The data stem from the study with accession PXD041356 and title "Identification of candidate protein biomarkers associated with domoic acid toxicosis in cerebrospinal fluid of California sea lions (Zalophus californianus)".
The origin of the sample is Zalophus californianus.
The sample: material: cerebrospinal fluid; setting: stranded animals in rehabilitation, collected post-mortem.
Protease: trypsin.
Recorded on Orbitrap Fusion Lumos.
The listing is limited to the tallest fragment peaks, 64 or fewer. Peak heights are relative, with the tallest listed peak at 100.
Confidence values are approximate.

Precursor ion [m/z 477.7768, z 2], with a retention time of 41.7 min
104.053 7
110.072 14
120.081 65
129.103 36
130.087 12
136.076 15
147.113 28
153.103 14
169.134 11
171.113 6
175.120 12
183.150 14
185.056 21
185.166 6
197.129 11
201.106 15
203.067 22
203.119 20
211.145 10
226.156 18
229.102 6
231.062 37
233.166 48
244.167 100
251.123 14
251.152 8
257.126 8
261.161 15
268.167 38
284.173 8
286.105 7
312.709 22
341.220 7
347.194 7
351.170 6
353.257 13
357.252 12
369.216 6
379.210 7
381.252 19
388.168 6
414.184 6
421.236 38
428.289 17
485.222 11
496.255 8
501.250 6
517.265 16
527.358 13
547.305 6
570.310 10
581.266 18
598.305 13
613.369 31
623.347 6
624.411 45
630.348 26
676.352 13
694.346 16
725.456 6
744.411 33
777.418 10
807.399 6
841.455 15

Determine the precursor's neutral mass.
953.539 Da, the result of (m/z minus 1.00728) times 2.

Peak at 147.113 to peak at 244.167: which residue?
The separation is 97.054, consistent with proline (P) at residue mass 97.053.

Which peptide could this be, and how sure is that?
* LPMGQALPK (prob. 0.99)

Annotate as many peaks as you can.
147.113 y1 +K
244.167 y2 +P
357.252 y3 +L
428.289 y4 +A
613.369 y6 +GQ
744.411 y7 +M
421.236 y8^2+ +P
211.145 b2 +LP
598.305 b6
129.103 y1-H2O
130.087 y1-NH3
226.156 y2-H2O
183.150 a2
570.310 a6
257.126 int(GQA)
388.168 int(MGQA)
414.184 int(PMGQ)
485.222 int(PMGQA)
104.053 imm. M

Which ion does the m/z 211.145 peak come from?
At m/z 211.145 the ion is b2, which denotes the first 2 residues (LP), charge 1+.

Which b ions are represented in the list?
b2 and b6.

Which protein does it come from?
Agrin (AGRN, A0A6J2FEU5), residues 2038 to 2046.

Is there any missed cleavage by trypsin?
The peptide contains none.